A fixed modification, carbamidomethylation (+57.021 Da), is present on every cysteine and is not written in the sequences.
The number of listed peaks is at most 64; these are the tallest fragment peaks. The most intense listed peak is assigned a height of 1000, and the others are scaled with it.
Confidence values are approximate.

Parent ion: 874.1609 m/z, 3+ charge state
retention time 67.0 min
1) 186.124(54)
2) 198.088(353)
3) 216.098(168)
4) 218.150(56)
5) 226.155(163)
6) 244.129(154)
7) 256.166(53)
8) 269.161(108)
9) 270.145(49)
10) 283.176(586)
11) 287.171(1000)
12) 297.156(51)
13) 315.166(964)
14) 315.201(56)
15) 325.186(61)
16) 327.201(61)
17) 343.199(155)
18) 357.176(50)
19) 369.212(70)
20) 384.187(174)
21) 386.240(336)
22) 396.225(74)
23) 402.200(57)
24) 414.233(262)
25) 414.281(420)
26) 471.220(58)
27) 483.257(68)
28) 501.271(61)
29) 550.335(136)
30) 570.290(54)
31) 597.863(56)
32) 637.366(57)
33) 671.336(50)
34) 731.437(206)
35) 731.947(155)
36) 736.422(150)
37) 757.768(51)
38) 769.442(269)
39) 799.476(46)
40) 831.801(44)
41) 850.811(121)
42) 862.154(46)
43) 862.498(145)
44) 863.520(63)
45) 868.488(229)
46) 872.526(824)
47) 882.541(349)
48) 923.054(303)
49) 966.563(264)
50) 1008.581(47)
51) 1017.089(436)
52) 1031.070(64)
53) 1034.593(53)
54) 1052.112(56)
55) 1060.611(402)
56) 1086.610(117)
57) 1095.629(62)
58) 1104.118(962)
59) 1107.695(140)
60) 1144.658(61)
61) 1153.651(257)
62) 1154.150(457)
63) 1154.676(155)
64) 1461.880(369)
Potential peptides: {"ASGVVSSTSTPGKPAVSPKPAATKPVAK": "almost certain"}
Formula: C115H198N32O37
Protein match: C-CAP/cofactor C-like domain-containing protein (TRIADDRAFT_63338, B3S128)
Protein positions: 253-280
Fragment annotation:
internal GK: 186.124
b3-H2O: 198.088
b3: 216.098
y2: 218.150
internal KP: 226.155
internal SGV: 244.129
internal GVV: 256.166
internal PGK: 283.176
a4: 287.171
b4-H2O: 297.156
b4: 315.166
internal TKP: 327.201
internal SGVV: 343.199
a5: 386.240
b5-H2O: 396.225
b5: 414.233
b6-H2O: 483.257
b6: 501.271
internal PGKPAV: 550.335
b7-H2O: 570.290
y12++: 597.863
b8-H2O: 671.336
y15++: 731.437
y18-H2O++: 863.520
p-NH3+++: 868.488
y18++: 872.526
y9: 882.541
y19++: 923.054
y20++: 966.563
y21-NH3++: 1008.581
y21++: 1017.089
y22++: 1060.611
b24++: 1104.118
y11: 1107.695
y24-H2O++: 1144.658
y24++: 1153.651
y24++ 13C: 1154.150
y15: 1461.880

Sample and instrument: The biological material was derived from Trichoplax sp. H2. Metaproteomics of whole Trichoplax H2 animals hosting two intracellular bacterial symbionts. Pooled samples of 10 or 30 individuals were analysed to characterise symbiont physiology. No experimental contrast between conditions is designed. Sample conditions: material: whole animals. Proteins were digested with trypsin. The peptide ions were fragmented by HCD; the mass spectrometer was Q Exactive.